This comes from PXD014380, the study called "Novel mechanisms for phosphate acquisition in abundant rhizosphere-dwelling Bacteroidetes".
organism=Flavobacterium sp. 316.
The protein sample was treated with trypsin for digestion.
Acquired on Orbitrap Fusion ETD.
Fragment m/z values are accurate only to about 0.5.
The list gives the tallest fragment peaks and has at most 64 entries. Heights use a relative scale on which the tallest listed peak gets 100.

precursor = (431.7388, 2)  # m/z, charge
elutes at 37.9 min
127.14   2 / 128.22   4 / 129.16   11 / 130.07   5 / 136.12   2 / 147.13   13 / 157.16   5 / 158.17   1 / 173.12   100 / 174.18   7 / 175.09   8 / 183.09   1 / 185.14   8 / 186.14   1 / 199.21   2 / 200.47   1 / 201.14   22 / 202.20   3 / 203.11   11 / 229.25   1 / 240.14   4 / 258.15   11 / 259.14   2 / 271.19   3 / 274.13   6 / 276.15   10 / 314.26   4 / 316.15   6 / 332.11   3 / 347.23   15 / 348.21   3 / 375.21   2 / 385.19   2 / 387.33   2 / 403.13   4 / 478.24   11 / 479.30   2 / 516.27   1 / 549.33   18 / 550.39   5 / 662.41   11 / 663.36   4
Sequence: SLIAMAEK - 99%
PTMs: none
Elemental formula: C37H67N9O12S
Theoretical neutral mass: 861.4630 Da
Precursor error: +0.1 ppm
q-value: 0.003
Precursor neutral mass: 861.463 Da
Order not fixed by the main ion series: S1-L2
Fragment assignments:
147.13 y1
276.15 y2
347.23 y3
478.24 y4
549.33 y5
662.41 y6
201.14 b2
314.26 b3
385.19 b4
516.27 b5
129.16 y1-18
258.15 y2-18
183.09 b2-18
173.12 a2
479.30 y4 M+1
550.39 y5 M+1
663.36 y6 M+1